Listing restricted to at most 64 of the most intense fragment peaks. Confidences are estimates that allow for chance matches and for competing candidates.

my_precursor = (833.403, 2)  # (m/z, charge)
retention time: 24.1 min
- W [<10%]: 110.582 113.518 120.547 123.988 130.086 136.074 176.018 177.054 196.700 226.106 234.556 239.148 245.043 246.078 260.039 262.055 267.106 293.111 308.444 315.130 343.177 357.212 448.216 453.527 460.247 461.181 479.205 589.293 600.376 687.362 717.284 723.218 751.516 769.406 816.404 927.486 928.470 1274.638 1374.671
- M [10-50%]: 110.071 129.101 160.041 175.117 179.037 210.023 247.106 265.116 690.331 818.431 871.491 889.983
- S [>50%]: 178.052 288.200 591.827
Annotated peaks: 175.117 (y1 +R), 288.200 (y2 +L), 460.247 (y4 +GD), 589.293 (y5 +E), 690.331 (y6 +T), 818.431 (y7 +K), 293.111 (b2 +EY), 717.284 (b6-H2O), 265.116 (a2), 136.074 (Y immonium)
Ranking:
#1 EYVDNNIKTEGDLR | very strong, 99%
Mods: none; Elemental formula: C70H112N20O27; Monoisotopic mass: 1664.8006 Da; Intensity explained: 30%; Bonds covered: 7 of 13; Protein's organism: Streptomyces coelicolor; Order not shown by the fragments: E1-Y2, V3-I7, G11-D12

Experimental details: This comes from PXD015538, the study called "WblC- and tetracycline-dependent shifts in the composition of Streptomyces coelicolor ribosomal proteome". Taxon: Streptomyces coelicolor A3(2). The study tests whether the antibiotic-responsive transcription factor WblC (WhiB7) changes the protein composition of ribosomes during tetracycline stress in Streptomyces coelicolor. 70S ribosome fractions from untreated wild type, tetracycline-treated wild type and tetracycline-treated ΔwblC cells were compared by label-free quantitative proteomics. Conditions of this sample: strain: A3(2); material: 70S ribosome fraction; genotype: wblC deletion mutant; treatment: tetracycline; dose: 0.25 µg/ml; time: 2 h. The protease used was trypsin. Data were collected with HCD fragmentation on Q Exactive.